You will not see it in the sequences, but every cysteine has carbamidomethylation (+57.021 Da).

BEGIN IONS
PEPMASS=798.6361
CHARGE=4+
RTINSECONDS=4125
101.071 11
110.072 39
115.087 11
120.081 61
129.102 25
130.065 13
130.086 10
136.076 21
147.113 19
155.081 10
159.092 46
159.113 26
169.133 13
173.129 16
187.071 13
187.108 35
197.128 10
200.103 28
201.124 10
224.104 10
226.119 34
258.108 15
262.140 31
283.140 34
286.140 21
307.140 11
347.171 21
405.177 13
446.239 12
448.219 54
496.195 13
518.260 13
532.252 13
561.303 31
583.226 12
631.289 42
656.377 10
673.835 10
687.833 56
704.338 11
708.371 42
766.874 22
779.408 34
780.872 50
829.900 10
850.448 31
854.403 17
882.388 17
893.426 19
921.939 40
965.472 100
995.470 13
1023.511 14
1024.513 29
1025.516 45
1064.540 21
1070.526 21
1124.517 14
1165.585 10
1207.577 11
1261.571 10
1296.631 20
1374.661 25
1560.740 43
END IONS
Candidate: DGWHSWLIEHLWPQGPSTVDAAFLWDK
Assignment confidence: 99%
Modifications: none; Elemental formula: C152H207N37O40; Calculated monoisotopic mass: 3190.5301 Da; Error: -4.6 ppm; Intensity explained: 73%; Order taken from the database: D1-H4, W6-L7, P13-Q14, P16-S17
Ions assigned: 101.071 -> Imm-Q | 110.072 -> Imm-H | 120.081 -> Imm-F | 129.102 -> y1-18 | 130.086 -> y1-17 | 147.113 -> y1 | 155.081 -> internal-GP | 159.092 -> Imm-W | 173.129 -> internal-TV-28 | 187.071 -> internal-DA | 201.124 -> internal-TV | 226.119 -> internal-PQ | 258.108 -> internal-DAA | 262.140 -> y2 | 283.140 -> internal-PQG | 286.140 -> internal-PST | 405.177 -> internal-DAAF | 448.219 -> y3 | 496.195 -> b4 | 561.303 -> y4 | 583.226 -> b5 | 631.289 -> b10^2 | 687.833 -> b11^2 | 708.371 -> y5 | 779.408 -> y6 | 780.872 -> b12^2 | 850.448 -> y7 | 882.388 -> b7 | 893.426 -> b14^2 | 921.939 -> b15^2 | 965.472 -> y8 | 995.470 -> b8 | 1025.516 -> y18-18^2 | 1064.540 -> y9 | 1124.517 -> b9 | 1165.585 -> y10 | 1261.571 -> b10 | 1374.661 -> b11 | 1560.740 -> b12

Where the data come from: Digestion of the proteins employed trypsin. Instrument | Q Exactive HF-X.